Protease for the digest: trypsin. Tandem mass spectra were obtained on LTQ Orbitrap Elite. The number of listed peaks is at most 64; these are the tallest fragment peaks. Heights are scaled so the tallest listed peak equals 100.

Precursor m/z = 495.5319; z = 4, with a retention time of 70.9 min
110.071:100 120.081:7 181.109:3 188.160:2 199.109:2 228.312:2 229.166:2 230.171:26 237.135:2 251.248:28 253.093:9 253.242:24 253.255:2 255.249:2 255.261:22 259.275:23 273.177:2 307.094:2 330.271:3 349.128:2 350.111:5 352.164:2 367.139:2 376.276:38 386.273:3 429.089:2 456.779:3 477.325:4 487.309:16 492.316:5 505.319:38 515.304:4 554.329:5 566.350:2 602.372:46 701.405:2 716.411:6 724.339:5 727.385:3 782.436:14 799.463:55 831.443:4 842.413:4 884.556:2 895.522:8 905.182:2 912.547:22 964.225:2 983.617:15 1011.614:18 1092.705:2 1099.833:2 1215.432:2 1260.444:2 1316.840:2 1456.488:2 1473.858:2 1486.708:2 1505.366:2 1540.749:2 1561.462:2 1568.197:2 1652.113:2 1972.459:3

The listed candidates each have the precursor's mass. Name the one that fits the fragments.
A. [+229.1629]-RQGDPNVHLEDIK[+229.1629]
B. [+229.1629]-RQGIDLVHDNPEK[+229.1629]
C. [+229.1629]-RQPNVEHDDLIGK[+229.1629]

B
The b and y ion matches total 2 for A, 10 for B and 2 for C.

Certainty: 99%
Matched peaks:
376.28 y1 +K[+229.1629]
505.32 y2 +E
602.37 y3 +P
716.41 y4 +N
831.44 y5 +D
386.27 b1 +[+229.1629]-R
799.46 b5
912.55 b6 +L
456.78 b6^2+
1011.61 b7 +V
487.31 y2-H2O
554.33 b3-NH3
782.44 b5-NH3
895.52 b6-NH3
884.56 a6
983.62 a7
237.14 internal-VH
253.09 internal-HD
352.16 internal-VHD
367.14 internal-HDN
110.07 H immonium
230.17 cleaved tag